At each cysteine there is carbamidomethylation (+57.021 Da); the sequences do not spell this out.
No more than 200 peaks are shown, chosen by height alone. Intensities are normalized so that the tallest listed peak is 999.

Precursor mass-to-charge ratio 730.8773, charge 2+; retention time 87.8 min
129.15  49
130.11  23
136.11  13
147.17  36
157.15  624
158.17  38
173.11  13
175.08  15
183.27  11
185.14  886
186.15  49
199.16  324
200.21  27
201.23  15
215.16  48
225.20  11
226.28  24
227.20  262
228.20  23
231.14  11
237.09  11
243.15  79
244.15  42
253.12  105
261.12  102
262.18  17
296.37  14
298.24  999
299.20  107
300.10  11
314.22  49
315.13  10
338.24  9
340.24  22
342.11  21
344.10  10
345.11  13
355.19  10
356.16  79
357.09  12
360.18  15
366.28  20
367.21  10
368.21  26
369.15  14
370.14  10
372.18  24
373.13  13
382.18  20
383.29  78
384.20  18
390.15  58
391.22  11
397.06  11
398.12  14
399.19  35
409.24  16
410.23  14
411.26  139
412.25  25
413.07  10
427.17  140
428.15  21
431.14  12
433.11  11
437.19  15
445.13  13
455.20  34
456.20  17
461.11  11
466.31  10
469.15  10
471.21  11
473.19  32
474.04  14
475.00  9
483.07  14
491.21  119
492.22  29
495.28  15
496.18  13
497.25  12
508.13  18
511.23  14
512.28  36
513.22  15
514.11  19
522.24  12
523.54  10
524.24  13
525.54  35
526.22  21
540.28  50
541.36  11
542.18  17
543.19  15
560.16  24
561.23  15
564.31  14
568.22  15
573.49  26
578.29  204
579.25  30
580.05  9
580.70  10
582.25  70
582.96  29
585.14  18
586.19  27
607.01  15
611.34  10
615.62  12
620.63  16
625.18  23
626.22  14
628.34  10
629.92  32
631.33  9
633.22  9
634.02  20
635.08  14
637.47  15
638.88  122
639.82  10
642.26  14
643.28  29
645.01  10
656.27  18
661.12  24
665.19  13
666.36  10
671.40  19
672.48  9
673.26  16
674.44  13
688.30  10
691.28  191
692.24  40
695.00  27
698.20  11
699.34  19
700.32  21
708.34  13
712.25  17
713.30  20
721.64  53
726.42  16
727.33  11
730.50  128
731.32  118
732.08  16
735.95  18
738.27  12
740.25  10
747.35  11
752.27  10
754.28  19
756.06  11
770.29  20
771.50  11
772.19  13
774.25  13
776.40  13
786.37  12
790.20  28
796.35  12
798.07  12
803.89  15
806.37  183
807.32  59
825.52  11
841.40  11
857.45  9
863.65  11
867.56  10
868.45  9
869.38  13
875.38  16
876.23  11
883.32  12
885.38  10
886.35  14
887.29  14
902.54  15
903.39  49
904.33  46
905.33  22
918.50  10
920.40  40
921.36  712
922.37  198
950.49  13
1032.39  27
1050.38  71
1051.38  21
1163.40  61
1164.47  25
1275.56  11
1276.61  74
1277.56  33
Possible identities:
  AILLEN[Deamidated]DLSTENK [high, 95%]
PTMs: deamidation on N6
Chemical formula: C62H105N15O25
Explained intensity: 59%
Precursor neutral mass: 1459.740 Da
Residues the ladder does not order: A1-I2
Peak annotations: b(3) = 298.24 | b(2) = 185.14 | y(8) = 921.36 | a(2) = 157.15 | y(5) = 578.29 | y(8) 13C = 922.37 | y(6) = 691.28 | y(7) = 806.37 | b(4) = 411.26 | y(11)²⁺ = 638.88 | y(4) = 491.21 | y(2) = 261.12 | y(2)-H2O = 243.15 | a(4) = 383.29 | y(11) = 1276.61 | y(9) = 1050.38 | y(10)²⁺ = 582.25 | y(7) 13C = 807.32 | y(3) = 390.15 | b(5) = 540.28 | y(1)-H2O = 129.15 | y(8)-H2O = 903.39 | y(6) 13C = 692.24 | a(5) = 512.28 | y(1) = 147.17 | y(11) 13C = 1277.56 | y(4)-H2O = 473.19 | y(5) 13C = 579.25 | y(4) 13C = 492.22 | y(9)-H2O = 1032.39 | b(4) 13C = 412.25 | y(5)-H2O = 560.16 | y(3)-H2O = 372.18 | y(9) 13C = 1051.38 | b(7) = 770.29 | y(3) 13C = 391.22 | b(5) 13C = 541.36

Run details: The proteins underwent trypsin digestion. Precursors were fragmented using HCD. Fragment m/z values are accurate only to about 0.5.